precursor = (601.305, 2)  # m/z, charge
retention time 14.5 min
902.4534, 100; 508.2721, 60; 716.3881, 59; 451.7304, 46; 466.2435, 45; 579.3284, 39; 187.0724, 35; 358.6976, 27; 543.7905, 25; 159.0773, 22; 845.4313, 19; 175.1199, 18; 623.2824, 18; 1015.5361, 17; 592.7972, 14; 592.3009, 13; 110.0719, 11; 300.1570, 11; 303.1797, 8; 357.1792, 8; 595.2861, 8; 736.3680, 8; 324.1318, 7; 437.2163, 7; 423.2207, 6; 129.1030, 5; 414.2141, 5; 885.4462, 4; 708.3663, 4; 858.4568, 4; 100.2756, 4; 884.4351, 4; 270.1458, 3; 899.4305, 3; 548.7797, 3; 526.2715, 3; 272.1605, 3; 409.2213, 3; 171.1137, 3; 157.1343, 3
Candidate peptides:
#1 DALGEHIYQR (prob. 0.99)
Mods: none | Formula: C52H80N16O17 | Theoretical neutral mass: 1200.5887 Da | Backbone bonds with an ion: 9 of 9 | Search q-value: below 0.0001 | Organism: Acididesulfobacillus acetoxydans
Peak assignments:
110.07 → H immonium
159.08 → a(2)
171.11 → int LG
175.12 → y(1)
187.07 → b(2)
272.16 → a(3)
300.16 → b(3)
303.18 → y(2)
324.13 → int GEH
357.18 → b(4)
358.70 → y(5)^2
414.21 → y(6)-H2O^2
423.22 → y(6)^2
437.22 → int LGEH
451.73 → y(7)^2
466.24 → y(3)
508.27 → y(8)^2
543.79 → y(9)^2
579.33 → y(4)
592.30 → parent-H2O^2
592.80 → parent-NH3^2
595.29 → a(6)
623.28 → b(6)
716.39 → y(5)
736.37 → b(7)
845.43 → y(6)
884.44 → y(7)-H2O
899.43 → b(8)
902.45 → y(7)
1015.54 → y(8)

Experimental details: The sample comes from Acididesulfobacillus acetoxydans. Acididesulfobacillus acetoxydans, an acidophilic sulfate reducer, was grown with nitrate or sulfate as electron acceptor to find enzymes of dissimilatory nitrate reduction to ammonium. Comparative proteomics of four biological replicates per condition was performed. The sample: strain: DSM 29876; material: cells; medium: anoxic basal medium with glycerol and yeast extract; time: mid-exponential phase; treatment: sulfate as electron acceptor (20 mM sulfate). enzyme=trypsin. Instrument and fragmentation method: Orbitrap Exploris 480, HCD.